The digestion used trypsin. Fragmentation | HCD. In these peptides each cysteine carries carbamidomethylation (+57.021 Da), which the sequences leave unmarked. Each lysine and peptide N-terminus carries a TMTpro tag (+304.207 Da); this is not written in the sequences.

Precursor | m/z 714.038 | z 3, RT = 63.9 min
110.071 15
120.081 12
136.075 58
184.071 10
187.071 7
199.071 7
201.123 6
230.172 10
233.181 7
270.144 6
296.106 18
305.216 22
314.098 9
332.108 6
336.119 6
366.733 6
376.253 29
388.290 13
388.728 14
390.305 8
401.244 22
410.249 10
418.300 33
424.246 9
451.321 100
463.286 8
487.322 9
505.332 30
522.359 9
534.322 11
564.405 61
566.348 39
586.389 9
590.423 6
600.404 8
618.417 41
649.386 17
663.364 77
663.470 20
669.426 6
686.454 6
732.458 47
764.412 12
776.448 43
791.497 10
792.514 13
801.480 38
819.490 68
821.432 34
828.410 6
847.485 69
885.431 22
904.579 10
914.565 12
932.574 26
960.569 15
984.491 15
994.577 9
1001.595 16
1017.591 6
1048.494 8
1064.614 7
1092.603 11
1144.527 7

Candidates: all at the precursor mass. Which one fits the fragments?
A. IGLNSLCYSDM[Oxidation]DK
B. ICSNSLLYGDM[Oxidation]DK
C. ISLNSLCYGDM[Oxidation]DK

Option C, ISLNSLCYGDM[Oxidation]DK. b and y ions that find a matching peak: 4 for A, 7 for B and 12 for C.

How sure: very high, 99%
Peak labels:
- 136.075: immonium Y
- 201.123: internal SL
- 305.216: intact tag
- 336.119: internal YGD
- 390.305: a1
- 418.300: b1
- 451.321: y1
- 487.322: b2-H2O
- 505.332: b2
- 566.348: y2
- 590.423: a3
- 600.404: b3-H2O
- 618.417: b3
- 649.386: y3-CH4SO
- 732.458: b4
- 764.412: y4-CH4SO
- 791.497: a5
- 801.480: b5-H2O
- 819.490: b5
- 821.432: y5-CH4SO
- 828.410: y4
- 885.431: y5
- 904.579: a6
- 914.565: b6-H2O
- 932.574: b6
- 984.491: y6-CH4SO
- 1048.494: y6
- 1064.614: a7
- 1092.603: b7
- 1144.527: y7-CH4SO